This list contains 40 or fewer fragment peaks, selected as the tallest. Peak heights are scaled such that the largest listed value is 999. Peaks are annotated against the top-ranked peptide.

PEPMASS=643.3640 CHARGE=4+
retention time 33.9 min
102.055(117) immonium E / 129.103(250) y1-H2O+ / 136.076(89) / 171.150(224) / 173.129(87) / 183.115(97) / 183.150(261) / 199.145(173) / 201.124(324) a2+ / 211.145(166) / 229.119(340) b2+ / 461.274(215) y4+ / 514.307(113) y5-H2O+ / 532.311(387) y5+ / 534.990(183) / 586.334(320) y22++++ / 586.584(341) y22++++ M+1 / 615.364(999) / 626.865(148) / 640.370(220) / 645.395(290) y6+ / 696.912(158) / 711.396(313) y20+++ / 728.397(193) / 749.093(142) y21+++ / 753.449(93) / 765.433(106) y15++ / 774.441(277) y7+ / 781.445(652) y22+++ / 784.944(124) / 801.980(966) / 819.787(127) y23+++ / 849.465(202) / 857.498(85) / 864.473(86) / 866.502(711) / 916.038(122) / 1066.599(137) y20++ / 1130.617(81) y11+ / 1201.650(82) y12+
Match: IDPLTMEKLSLKAGDAIEIAGKEK
ID confidence: 45%
Close rivals: IDPLTMEKLSIKAGDAIEIAGKEK - 45%
Mass alone cannot separate the I and L versions.

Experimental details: Organisms in this study: Nitratidesulfovibrio vulgaris str. Hildenborough and Methanococcus maripaludis S2. The sample: material: whole cells; medium: CCMA medium, anaerobic, 37 °C; time: stationary phase. The protease here was trypsin. Precursors were fragmented using HCD; instrument: Orbitrap Exploris 480.